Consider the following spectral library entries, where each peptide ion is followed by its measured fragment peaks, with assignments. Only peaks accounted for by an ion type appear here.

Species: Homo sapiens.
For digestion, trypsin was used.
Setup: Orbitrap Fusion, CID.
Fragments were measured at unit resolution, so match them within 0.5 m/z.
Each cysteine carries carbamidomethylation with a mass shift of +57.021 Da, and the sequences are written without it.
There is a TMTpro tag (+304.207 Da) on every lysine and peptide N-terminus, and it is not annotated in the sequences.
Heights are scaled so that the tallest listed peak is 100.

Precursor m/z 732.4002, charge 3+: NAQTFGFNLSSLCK
451.4 / 28 = y1, 611.4 / 96 = y2, 612.4 / 21 = y2 M+1, 649.4 / 60 = b9^2+,
684.1 / 12 = b10-H2O^2+, 693.1 / 39 = b10^2+, 724.6 / 13 = y3, 784.1 / 100 = b12-H2O^2+,
793.2 / 14 = b12^2+, 811.6 / 13 = y4, 873.3 / 21 = b13^2+, 898.5 / 12 = y5
Probability correct: 99%

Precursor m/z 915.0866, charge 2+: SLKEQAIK
451.3 / 54 = y1, 564.4 / 24 = y2, 633.5 / 20 = b6^2+, 635.4 / 10 = y3,
689.9 / 15 = b7^2+, 719.7 / 21 = y7^2+, 746.5 / 17 = y4-NH3, 763.6 / 27 = y4,
874.6 / 11 = y5-H2O, 892.5 / 38 = y5, 906.1 / 53 = precursor-H2O^2+, 937.6 / 25 = b3,
1066.7 / 37 = b4, 1194.7 / 24 = b5, 1265.8 / 40 = b6, 1266.7 / 15 = b6 M+1,
1324.9 / 13 = y6, 1378.9 / 100 = b7, 1379.8 / 34 = b7 M+1
Probability correct: 99%

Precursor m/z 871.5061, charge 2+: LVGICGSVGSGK
418.3 / 70 = b1, 508.4 / 25 = y2, 517.4 / 62 = b2, 574.4 / 31 = b3,
652.3 / 82 = y4, 687.5 / 56 = b4, 751.6 / 29 = y5, 838.5 / 34 = y6,
847.5 / 36 = b5, 862.5 / 68 = precursor-H2O^2+, 895.5 / 43 = y7, 1055.6 / 72 = y8,
1056.7 / 28 = y8 M+1, 1090.6 / 38 = b8, 1225.7 / 100 = y10, 1226.7 / 46 = y10 M+1,
1234.6 / 25 = b10, 1324.7 / 64 = y11, 1325.7 / 24 = y11 M+1
Probability correct: 99%